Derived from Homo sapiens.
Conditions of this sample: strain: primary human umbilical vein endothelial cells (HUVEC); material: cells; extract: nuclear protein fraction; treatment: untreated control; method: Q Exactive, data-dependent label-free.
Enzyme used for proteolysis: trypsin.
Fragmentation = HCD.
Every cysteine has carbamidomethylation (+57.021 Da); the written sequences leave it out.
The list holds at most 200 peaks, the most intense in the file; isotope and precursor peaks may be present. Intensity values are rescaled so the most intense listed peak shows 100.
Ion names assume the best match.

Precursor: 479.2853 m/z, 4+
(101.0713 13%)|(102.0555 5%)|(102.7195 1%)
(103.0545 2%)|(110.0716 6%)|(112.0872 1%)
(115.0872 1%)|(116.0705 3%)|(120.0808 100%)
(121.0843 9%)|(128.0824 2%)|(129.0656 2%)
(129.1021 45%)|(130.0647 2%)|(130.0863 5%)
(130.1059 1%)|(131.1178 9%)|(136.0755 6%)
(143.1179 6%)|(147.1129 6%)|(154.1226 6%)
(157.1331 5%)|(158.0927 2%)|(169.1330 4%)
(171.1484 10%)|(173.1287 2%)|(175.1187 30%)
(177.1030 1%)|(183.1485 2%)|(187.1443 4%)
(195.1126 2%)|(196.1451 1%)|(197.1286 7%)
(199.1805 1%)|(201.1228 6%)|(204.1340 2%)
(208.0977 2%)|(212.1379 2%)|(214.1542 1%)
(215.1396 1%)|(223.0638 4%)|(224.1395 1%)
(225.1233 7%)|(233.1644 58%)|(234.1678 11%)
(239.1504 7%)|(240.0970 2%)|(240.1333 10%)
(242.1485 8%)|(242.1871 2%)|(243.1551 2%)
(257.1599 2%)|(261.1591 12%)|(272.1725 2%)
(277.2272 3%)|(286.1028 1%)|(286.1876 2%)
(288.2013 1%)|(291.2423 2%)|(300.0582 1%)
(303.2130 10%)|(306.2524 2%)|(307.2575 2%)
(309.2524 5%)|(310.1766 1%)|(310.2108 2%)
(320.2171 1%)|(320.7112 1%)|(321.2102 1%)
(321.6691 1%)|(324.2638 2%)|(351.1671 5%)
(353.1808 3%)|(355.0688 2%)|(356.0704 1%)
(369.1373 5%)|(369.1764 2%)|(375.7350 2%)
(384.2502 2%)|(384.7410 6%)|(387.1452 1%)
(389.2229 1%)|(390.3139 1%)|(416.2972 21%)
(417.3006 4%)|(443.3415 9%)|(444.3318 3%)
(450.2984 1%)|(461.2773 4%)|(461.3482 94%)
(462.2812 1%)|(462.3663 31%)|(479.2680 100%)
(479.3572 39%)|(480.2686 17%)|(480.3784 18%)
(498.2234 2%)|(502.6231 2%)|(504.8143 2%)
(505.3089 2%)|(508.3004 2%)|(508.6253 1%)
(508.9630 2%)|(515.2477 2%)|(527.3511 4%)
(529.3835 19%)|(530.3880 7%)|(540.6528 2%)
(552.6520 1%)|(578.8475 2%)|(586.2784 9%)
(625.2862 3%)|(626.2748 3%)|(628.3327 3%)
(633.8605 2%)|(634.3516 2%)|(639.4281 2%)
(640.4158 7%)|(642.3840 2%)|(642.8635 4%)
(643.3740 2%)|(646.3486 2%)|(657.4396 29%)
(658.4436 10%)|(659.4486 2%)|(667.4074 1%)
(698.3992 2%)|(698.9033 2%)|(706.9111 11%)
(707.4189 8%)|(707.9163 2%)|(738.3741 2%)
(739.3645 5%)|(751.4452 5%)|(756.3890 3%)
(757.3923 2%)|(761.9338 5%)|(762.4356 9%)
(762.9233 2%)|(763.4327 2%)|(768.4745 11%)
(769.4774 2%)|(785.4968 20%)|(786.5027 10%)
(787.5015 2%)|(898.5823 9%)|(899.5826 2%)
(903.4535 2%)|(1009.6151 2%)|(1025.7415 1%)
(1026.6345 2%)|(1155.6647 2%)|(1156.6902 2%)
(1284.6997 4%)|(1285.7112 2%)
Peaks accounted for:
ion	m/z
y1 +R	175.1187
y2 +K	303.2130
y3 +L	416.2972
y4 +I	529.3835
y5 +Q	657.4396
y6 +Q	785.4968
y7 +L	898.5823
y8 +Q	1026.6345
y10²⁺ +EE	642.8635
y11²⁺ +K	706.9111
b2 +LF	261.1591
y1-NH3	158.0927
y2-NH3	286.1876
y5-NH3	640.4158
y5-NH3²⁺	320.7112
y6-NH3	768.4745
y6-NH3²⁺	384.7410
y8-NH3	1009.6151
y8-NH3²⁺	505.3089
y10-H2O²⁺	633.8605
y10-NH3²⁺	634.3516
y11-NH3²⁺	698.3992
y12-H2O²⁺	761.9338
y12-NH3²⁺	762.4356
a2	233.1644
internal-IQ-CO	214.1542
internal-IQ	242.1485
internal-LK	242.1871
internal-QK	257.1599
internal-QKEE	515.2477
immonium Q	101.0713
immonium E	102.0555
immonium R-NH3	112.0872
immonium F	120.0808
immonium F M+1	121.0843
a2 M+1	234.1678
y3 M+1	417.3006
y4 M+1	530.3880
y5 M+1	658.4436
y5 M+2	659.4486
y11-NH3²⁺ M+1	698.9033
y11²⁺ M+1	707.4189
y11²⁺ M+2	707.9163
y6-NH3 M+1	769.4774
y6 M+1	786.5027
y6 M+2	787.5015
y7 M+1	899.5826
Leading candidate: LFIQKEEQLQQILKR (99%)
Modifications: none
Monoisotopic mass: 1913.1098 Da
Precursor error: +1.2 ppm
Protein: CDK-activating kinase assembly factor MAT1 (MNAT1, P51948)
Observed mass: 1913.112 Da